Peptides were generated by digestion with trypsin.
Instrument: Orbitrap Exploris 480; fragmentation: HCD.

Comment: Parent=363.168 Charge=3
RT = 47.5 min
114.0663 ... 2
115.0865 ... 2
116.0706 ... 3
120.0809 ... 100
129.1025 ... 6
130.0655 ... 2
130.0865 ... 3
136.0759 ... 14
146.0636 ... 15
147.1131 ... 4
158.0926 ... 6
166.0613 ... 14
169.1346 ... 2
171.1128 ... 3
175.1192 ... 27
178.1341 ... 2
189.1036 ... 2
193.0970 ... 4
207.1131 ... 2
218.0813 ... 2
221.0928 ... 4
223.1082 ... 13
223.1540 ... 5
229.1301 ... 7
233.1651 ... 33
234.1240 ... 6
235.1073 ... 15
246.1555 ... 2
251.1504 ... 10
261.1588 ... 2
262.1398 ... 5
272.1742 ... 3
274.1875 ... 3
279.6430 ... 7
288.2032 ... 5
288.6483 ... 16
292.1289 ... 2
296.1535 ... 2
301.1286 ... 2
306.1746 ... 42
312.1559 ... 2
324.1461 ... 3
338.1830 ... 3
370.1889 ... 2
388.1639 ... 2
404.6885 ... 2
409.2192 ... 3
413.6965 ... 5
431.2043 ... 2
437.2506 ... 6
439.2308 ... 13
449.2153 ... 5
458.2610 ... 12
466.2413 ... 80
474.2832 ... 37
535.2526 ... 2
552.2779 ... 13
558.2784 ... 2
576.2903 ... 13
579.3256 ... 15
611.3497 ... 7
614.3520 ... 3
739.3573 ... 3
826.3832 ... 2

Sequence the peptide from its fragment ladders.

The precursor at m/z 363.168, charge 3+, has a neutral mass of 1086.482 Da.

y-ion ladder, read starting at the C-terminus, from H2O plus a proton (19.018):
y1 175.1192: +156.1014 = R
y2 338.1830: +163.0638 = Y
y3 439.2308: +101.0478 = T
y4 576.2903: +137.0595 = H
y5 739.3573: +163.0670 = Y
y6 826.3832: +87.0259 = S
Gap from the last y ion to MH+: 261.11 = a gap (could be F + N, in either order)

Together the steps give <gap 261.11>SYHTYR, with each open stretch written as its mass.

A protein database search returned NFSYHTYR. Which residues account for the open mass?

261.11 = NF (calculated 261.111)
The whole peptide comes to 1086.488 Da, against 1086.482 measured.

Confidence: 90%
Interpreted peaks:
immonium F 120.0809
immonium Y 136.0759
y1-NH3 158.0926
y1 175.1192
a2 234.1240
y4-H2O 2+ 279.6430
y4 2+ 288.6483
y2 338.1830
internal SYH 388.1639
y6-H2O 2+ 404.6885
y6 2+ 413.6965
y3 439.2308
y4-H2O 558.2784
y4 576.2903
y5 739.3573
y6 826.3832